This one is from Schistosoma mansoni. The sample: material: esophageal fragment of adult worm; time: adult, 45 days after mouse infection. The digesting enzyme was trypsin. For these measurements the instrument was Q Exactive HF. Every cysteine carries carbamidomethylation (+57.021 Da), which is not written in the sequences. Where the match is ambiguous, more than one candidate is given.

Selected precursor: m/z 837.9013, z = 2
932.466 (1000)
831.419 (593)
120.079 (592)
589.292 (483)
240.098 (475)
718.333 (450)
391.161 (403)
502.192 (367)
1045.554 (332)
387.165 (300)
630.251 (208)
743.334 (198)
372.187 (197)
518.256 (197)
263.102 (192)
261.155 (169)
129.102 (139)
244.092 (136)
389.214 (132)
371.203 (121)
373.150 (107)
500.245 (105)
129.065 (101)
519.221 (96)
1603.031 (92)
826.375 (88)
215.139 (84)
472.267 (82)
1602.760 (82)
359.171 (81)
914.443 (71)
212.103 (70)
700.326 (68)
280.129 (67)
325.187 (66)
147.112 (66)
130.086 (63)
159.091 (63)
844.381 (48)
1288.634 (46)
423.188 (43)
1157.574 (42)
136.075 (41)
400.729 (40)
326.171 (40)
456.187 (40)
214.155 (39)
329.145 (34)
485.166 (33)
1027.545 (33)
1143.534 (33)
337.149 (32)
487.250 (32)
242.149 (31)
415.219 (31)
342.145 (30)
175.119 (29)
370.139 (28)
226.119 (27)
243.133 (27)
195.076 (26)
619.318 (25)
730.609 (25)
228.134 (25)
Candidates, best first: {"(pyro)-QQFDQLTLEAEQNK": "near certain, 99%"}
Elemental formula: C72H111N19O27
Calculated mass: 1673.7897 Da
Mass error: -1.0 ppm
Share of listed intensity explained: 86%
Bond coverage: 12 of 13
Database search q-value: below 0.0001
Protein match: Microtubule-associated protein RP/EB family member 1 (G4VQH7)
Ion assignments: 120.08 -> F immonium, 129.10 -> y1-18, 130.09 -> y1-17, 147.11 -> y1, 212.10 -> a2, 214.16 -> internal QL-28, 215.14 -> internal LT, 240.10 -> b2, 242.15 -> internal QL, 243.13 -> internal LE, 244.09 -> internal DQ, 261.16 -> y2, 263.10 -> internal FD, 329.15 -> internal AEQ, 359.17 -> a3, 370.14 -> b3-17, 371.20 -> y3-18, 372.19 -> y3-17, 387.17 -> b3, 389.21 -> y3, 391.16 -> internal QFD, 415.22 -> internal TLEA, 485.17 -> b4-17, 500.25 -> y4-18, 502.19 -> b4, 518.26 -> y4, 519.22 -> internal QFDQ, 589.29 -> y5, 630.25 -> b5, 700.33 -> y6-18, 718.33 -> y6, 743.33 -> b6, 826.38 -> b7-18, 831.42 -> y7, 844.38 -> b7, 932.47 -> y8, 1027.55 -> y9-18, 1045.55 -> y9, 1288.63 -> y11